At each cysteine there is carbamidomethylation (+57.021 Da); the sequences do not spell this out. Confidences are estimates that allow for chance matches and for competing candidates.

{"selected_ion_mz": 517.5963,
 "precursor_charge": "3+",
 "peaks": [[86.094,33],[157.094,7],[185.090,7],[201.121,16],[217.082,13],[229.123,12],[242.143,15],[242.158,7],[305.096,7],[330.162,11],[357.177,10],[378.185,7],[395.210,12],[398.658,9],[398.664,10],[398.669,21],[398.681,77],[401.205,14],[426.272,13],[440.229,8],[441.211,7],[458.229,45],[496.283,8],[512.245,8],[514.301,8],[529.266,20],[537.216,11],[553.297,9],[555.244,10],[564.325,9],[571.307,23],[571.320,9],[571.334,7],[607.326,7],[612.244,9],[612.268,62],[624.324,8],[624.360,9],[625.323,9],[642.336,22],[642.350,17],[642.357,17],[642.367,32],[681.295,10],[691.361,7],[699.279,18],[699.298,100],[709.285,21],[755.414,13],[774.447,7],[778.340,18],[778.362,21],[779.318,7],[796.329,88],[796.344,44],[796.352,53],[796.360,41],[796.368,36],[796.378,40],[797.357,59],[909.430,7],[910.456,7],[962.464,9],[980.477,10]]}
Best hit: TDIQIALPSGCYGR
P(correct): 99%
PTMs: only the fixed ones; Elemental formula: C66H107N19O22S; Monoisotopic mass: 1549.7559 Da; Intensity explained: 28%; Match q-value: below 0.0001; Species: Homo sapiens; Observed mass: 1549.767 Da; Residues whose order the peaks leave open: T1-D2, Y12-R14
Fragment matches:
  395.210 y3 +YGR
  555.244 y4 +C
  612.244 y5 +G
  699.279 y6 +S
  796.344 y7 +P
  398.669 y7++
  909.430 y8 +L
  980.477 y9 +A
  217.082 b2 +TD
  330.162 b3 +I
  458.229 b4 +Q
  571.307 b5 +I
  642.350 b6 +A
  778.340 y7-H2O
  779.318 y7-NH3
  962.464 y9-H2O
  553.297 b5-H2O
  624.324 b6-H2O
  625.323 b6-NH3
  357.177 DIQ internal
  426.272 IQIA internal
  86.094 imm L/I

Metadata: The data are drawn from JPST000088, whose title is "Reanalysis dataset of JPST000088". Origin (species): Homo sapiens. The proteins had been digested by trypsin. MS/MS acquired on TripleTOF 5600.